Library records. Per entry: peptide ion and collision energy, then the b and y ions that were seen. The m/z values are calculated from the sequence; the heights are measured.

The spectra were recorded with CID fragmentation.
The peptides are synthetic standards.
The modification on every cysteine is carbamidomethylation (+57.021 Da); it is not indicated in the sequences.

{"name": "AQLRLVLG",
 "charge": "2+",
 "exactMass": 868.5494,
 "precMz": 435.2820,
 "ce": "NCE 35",
 "peak_list": {"681.441": [60, "b6"],"670.461": [21, "y6"],"582.372": [6, "b5"],"557.377": [5, "y5"],"469.288": [4, "b4"],"401.276": [2, "y4"],"399.763": [2, "y7^2"],"397.766": [100, "b7^2"],"341.224": [14, "b6^2"],"313.187": [3, "b3"],"288.192": [1, "y3"],"200.103": [8, "b2"],"189.123": [25, "y2"]}}

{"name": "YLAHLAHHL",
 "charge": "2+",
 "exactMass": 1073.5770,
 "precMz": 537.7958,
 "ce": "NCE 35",
 "peak_list": {"943.490": [3, "b8"],"911.521": [4, "y8"],"806.431": [21, "b7"],"798.437": [20, "y7"],"727.400": [9, "y6"],"669.372": [5, "b6"],"598.335": [10, "b5"],"590.341": [12, "y5"],"485.251": [15, "b4"],"477.257": [17, "y4"],"472.248": [100, "b8^2"],"456.264": [12, "y8^2"],"406.220": [30, "y3"],"403.719": [3, "b7^2"],"399.722": [47, "y7^2"],"364.204": [8, "y6^2"],"348.192": [6, "b3"],"335.190": [3, "b6^2"],"295.674": [1, "y5^2"],"277.155": [11, "b2"],"269.161": [15, "y2"],"243.129": [9, "b4^2"],"239.132": [3, "y4^2"]}}

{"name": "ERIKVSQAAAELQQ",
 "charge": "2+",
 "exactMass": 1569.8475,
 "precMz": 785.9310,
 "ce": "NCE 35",
 "peak_list": {"1424.786": [6, "b13"],"1296.727": [31, "b12"],"1285.711": [3, "y12"],"1183.643": [30, "b11"],"1172.627": [3, "y11"],"1054.600": [29, "b10"],"1044.532": [3, "y10"],"983.563": [23, "b9"],"945.464": [9, "y9"],"912.526": [18, "b8"],"858.432": [2, "y8"],"841.489": [14, "b7"],"730.373": [5, "y7"],"721.410": [26, "y13^2"],"713.430": [100, "b6"],"659.336": [7, "y6"],"648.867": [16, "b12^2"],"626.398": [17, "b5"],"592.325": [8, "b11^2"],"588.299": [6, "y5"],"527.330": [12, "b4"],"517.262": [4, "y4"],"492.285": [2, "b9^2"],"456.767": [2, "b8^2"],"399.235": [3, "b3"],"388.219": [6, "y3"],"286.151": [3, "b2"],"275.135": [4, "y2"]}}

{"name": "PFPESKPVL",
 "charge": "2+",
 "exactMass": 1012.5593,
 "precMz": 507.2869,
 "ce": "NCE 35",
 "peak_list": {"882.472": [3, "b8"],"769.445": [100, "y7"],"686.351": [2, "b6"],"672.393": [1, "y6"],"543.350": [5, "y5"],"471.224": [5, "b4"],"458.761": [6, "y8^2"],"456.318": [1, "y4"],"441.740": [13, "b8^2"],"385.226": [39, "y7^2"],"328.223": [2, "y3"],"245.128": [26, "b2"],"231.170": [3, "y2"],"228.663": [3, "y4^2"]}}

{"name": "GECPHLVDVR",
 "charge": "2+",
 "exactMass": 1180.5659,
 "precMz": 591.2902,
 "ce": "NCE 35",
 "peak_list": {"1007.461": [2, "b9"],"995.509": [2, "y8"],"908.393": [100, "b8"],"835.478": [24, "y7"],"793.366": [7, "b7"],"738.426": [2, "y6"],"694.298": [6, "b6"],"601.367": [4, "y5"],"581.214": [4, "b5"],"562.779": [3, "y9^2"],"498.258": [13, "y8^2"],"488.283": [5, "y4"],"418.243": [4, "y7^2"],"389.214": [5, "y3"],"369.716": [6, "y6^2"],"347.102": [5, "b3"],"274.187": [80, "y2"],"175.119": [2, "y1"]}}

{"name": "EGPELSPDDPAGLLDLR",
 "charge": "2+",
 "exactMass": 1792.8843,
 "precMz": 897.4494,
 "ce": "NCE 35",
 "peak_list": {"1619.780": [1, "b16"],"1506.696": [6, "b15"],"1391.669": [3, "b14"],"1381.732": [9, "y13"],"1278.585": [5, "b13"],"1268.648": [72, "y12"],"1181.616": [100, "y11"],"1108.479": [3, "b11"],"1084.563": [4, "y10"],"969.536": [11, "y9"],"940.389": [13, "b9"],"854.509": [44, "y8"],"832.928": [1, "y16^2"],"825.362": [3, "b8"],"804.417": [18, "y15^2"],"757.457": [1, "y7"],"686.420": [10, "y6"],"634.828": [2, "y12^2"],"629.398": [2, "y5"],"613.283": [12, "b6"],"591.312": [2, "y11^2"],"526.251": [8, "b5"],"516.314": [8, "y4"],"427.758": [1, "y8^2"],"413.167": [2, "b4"],"403.230": [4, "y3"],"288.203": [8, "y2"]}}

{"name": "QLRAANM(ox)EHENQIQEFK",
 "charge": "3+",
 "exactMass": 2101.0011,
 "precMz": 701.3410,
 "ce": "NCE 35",
 "peak_list": {"1172.569": [7, "y9"],"1067.505": [7, "b9"],"1035.510": [29, "y8"],"987.479": [7, "y16^2"],"978.455": [39, "b16^2"],"930.446": [18, "b8"],"906.468": [57, "y7"],"904.921": [100, "b15^2"],"852.886": [4, "y14^2"],"840.400": [29, "b14^2"],"801.404": [4, "b7"],"792.425": [7, "y6"],"776.370": [46, "b13^2"],"719.828": [36, "b12^2"],"664.366": [18, "y5"],"655.799": [14, "b11^2"],"654.368": [11, "b6"],"651.310": [7, "y10^2"],"598.777": [29, "b10^2"],"586.788": [32, "y9^2"],"551.282": [14, "y4"],"540.325": [7, "b5"],"534.256": [29, "b9^2"],"453.738": [4, "y7^2"],"423.224": [7, "y3"],"294.181": [43, "y2"],"276.145": [7, "y4^2"]}}

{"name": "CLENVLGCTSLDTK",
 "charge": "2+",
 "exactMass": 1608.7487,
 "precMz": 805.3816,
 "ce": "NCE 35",
 "peak_list": {"1463.651": [5, "b13"],"1362.603": [13, "b12"],"1336.641": [15, "y12"],"1247.576": [9, "b11"],"1207.599": [16, "y11"],"1134.492": [5, "b10"],"1093.556": [12, "y10"],"1047.460": [8, "b9"],"994.487": [93, "y9"],"946.412": [5, "b8"],"881.403": [100, "y8"],"824.382": [13, "y7"],"786.381": [10, "b7"],"729.360": [38, "b6"],"725.366": [3, "y13^2"],"668.824": [2, "y12^2"],"664.351": [16, "y6"],"616.276": [34, "b5"],"604.303": [5, "y11^2"],"563.304": [14, "y5"],"547.282": [2, "y10^2"],"517.208": [6, "b4"],"476.271": [5, "y4"],"403.165": [10, "b3"],"363.187": [10, "y3"],"274.122": [5, "b2"],"248.160": [3, "y2"]}}

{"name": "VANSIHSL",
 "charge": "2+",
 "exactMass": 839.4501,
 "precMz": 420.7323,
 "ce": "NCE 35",
 "peak_list": {"741.389": [15, "y7"],"709.363": [2, "b7"],"670.352": [100, "y6"],"622.331": [4, "b6"],"556.309": [18, "y5"],"485.272": [2, "b5"],"469.277": [12, "y4"],"372.188": [9, "b4"],"371.198": [2, "y7^2"],"356.193": [11, "y3"],"355.185": [4, "b7^2"],"335.680": [11, "y6^2"],"285.156": [8, "b3"],"278.658": [1, "y5^2"],"219.134": [4, "y2"],"171.113": [36, "b2"]}}